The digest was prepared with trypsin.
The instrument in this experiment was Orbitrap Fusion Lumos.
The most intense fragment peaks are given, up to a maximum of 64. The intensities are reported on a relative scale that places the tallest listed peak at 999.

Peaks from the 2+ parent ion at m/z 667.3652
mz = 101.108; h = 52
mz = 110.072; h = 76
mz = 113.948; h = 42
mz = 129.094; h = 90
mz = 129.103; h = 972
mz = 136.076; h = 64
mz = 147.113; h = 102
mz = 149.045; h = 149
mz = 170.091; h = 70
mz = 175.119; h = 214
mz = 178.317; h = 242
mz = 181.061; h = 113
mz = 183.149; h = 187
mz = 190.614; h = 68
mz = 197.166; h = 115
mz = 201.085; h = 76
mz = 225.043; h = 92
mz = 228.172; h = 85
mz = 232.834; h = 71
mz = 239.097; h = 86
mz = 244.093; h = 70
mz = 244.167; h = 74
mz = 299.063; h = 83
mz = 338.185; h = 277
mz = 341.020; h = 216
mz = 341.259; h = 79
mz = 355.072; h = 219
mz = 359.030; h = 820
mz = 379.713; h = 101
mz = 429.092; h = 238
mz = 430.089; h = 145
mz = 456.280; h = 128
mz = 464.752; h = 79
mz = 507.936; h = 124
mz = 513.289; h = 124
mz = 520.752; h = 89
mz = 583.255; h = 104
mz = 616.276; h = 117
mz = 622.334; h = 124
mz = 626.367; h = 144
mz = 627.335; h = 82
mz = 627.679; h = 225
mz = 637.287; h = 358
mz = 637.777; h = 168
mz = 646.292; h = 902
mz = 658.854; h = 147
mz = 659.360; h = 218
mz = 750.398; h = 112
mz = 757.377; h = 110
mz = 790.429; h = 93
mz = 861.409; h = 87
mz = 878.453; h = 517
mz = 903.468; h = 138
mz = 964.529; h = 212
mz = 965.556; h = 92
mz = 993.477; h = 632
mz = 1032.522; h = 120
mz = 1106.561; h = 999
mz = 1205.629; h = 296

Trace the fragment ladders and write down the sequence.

Precursor (2+) at m/z 667.3652: neutral mass 1332.716 Da.

y ladder from the C-terminus, baseline water + proton = 19.018:
y1 175.119: +156.101 = R
y2 338.185: +163.066 = Y
y 622.334: +284.149 = possibly Q + R (order not shown)
y 750.398: +128.064 = Q
y 878.453: +128.055 = Q
y 993.477: +115.024 = D
y 1106.561: +113.084 = L/I
y 1205.629: +99.068 = V
MH+ - last y ion: 128.09 = K

b-ion ladder, read starting at the N-terminus, from a single proton (1.007):
b2 228.172: +227.165 = possibly K + V (order not shown)
b3 341.259: +113.087 = L/I
b4 456.280: +115.021 = D

These steps get as far as KVLDQQ<284.149>YR, leaving the gaps open. Any L could be I.

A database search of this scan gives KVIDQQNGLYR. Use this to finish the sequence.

- NGL: calculated 284.148, observed 284.149
The peptide's calculated mass is 1332.715 Da.

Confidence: 99%
Interpreted peaks: y_9 (1106.561), y_8 (993.477), y_7 (878.453), y_10 (1205.629), y_2 (338.185), prec-NH3++ isotope (659.360), y_1 (175.119), prec-NH3++ (658.854), b_4 (456.280), y_5 (622.334), y_6 (750.398), b_2 (228.172), b_3 (341.259), immonium Y (136.076), a_1 (101.108)